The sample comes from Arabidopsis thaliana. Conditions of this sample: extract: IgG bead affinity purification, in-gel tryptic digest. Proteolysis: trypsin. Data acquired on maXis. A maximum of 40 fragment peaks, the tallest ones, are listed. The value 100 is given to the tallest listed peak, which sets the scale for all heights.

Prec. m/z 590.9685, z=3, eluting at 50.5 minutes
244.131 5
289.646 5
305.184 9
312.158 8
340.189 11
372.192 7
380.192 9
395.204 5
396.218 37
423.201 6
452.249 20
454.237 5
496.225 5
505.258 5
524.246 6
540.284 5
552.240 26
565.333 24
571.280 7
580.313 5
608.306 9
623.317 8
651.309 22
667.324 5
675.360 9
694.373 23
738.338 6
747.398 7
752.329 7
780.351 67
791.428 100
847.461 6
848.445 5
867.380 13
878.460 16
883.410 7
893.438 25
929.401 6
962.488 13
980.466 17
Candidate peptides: {"GDLHEVELSPELFGTK": "99%"}
Elemental formula: C79H123N19O27; Theoretical neutral mass: 1769.8836 Da; Explained intensity: 74%; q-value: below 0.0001; Residues the ladder does not order: G1-H4, G14-K16
Labelled peaks:
  791.428 y7
  780.351 b7
  396.218 y7++
  552.240 b5
  893.438 b8
  565.333 y5
  694.373 y6
  651.309 b6
  452.249 y4
  980.466 b9
  878.460 y8
  340.189 internal-PEL
  380.192 internal-LHE
  305.184 y3
  623.317 a6
  423.201 b4
  524.246 a5
  395.204 a4